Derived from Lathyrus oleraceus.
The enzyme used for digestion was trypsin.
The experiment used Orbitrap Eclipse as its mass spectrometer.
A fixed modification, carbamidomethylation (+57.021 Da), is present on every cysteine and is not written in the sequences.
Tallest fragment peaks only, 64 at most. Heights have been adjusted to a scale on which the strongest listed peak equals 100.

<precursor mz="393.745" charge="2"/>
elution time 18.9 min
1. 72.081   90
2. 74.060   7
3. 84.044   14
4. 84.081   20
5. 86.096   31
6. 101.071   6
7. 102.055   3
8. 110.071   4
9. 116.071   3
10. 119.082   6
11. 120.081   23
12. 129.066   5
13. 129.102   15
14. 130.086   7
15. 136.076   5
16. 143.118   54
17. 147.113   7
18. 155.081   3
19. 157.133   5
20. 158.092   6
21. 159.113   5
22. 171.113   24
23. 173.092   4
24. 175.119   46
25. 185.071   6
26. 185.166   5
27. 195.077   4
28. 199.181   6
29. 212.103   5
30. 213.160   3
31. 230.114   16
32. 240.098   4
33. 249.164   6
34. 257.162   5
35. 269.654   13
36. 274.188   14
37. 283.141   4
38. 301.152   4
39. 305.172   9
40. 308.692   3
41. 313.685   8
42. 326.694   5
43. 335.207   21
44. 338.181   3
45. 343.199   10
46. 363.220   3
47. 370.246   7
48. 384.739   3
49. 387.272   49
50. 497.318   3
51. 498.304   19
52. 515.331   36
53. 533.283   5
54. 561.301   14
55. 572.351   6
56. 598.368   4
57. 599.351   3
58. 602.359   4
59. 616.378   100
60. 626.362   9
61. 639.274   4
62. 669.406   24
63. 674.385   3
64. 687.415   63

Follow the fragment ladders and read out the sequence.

A neutral mass of 785.475 Da follows from the precursor at m/z 393.745 with charge 2+.

Reading from the C-terminal end, the y series starts at water plus a proton (19.018):
y1 175.119: +156.101 = R
y2 274.188: +99.069 = V
y3 387.272: +113.084 = L/I
y4 515.331: +128.059 = Q
y5 616.378: +101.047 = T
y6 687.415: +71.037 = A
Spacing between the final y ion and MH+: 99.07 = V

The matched peptide reads VATQLVR and has a calculated mass of 785.476 Da. The steps do not tell L from I, so the letters chosen there are not shown by the ladders.

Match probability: 0.99
Fragment ions:
72.081,imm V
74.060,imm T
84.044,imm Q-NH3
86.096,imm L/I
101.071,imm Q
143.118,a2
155.081,internal AT-H2O
158.092,y1-NH3
171.113,b2
173.092,internal AT
175.119,y1
185.166,internal LV-CO
212.103,internal TQ-H2O
213.160,internal LV
230.114,internal TQ
257.162,y2-NH3
274.188,y2
283.141,internal ATQ-H2O
301.152,internal ATQ
308.692,y5++
335.207,y6-H2O++
343.199,internal TQL
370.246,y3-NH3
384.739,p-H2O++
387.272,y3
497.318,y4-H2O
498.304,y4-NH3
515.331,y4
598.368,y5-H2O
599.351,y5-NH3
616.378,y5
669.406,y6-H2O
687.415,y6